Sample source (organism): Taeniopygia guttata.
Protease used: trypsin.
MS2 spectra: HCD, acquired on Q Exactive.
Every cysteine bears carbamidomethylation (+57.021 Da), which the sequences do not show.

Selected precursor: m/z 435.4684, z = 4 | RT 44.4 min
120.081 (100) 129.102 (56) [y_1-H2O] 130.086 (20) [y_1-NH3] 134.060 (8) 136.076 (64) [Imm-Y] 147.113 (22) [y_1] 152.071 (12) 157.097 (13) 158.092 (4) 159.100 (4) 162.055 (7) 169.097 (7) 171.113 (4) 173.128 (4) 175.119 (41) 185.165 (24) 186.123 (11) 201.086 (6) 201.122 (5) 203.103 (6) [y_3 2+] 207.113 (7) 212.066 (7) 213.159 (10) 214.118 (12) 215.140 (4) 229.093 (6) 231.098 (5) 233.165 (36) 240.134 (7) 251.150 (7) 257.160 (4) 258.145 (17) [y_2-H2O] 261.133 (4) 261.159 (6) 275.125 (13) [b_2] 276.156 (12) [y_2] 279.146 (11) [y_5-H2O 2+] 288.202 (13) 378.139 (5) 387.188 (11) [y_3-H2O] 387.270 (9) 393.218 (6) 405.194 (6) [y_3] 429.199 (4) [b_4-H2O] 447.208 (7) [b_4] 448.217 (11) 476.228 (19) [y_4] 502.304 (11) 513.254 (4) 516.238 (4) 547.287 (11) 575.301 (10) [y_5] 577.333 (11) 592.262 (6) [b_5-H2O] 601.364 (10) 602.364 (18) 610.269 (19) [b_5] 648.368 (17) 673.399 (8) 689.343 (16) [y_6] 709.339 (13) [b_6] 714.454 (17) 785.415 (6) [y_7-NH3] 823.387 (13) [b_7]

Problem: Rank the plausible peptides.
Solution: HHATYVNNLNVAEEK, 0.99

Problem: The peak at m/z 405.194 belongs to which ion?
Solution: For m/z 405.194, the assignment is y_3: the last 3 residues (EEK), charge 1+.

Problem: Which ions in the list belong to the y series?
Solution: y1, y2, y3, y4, y5 and y6.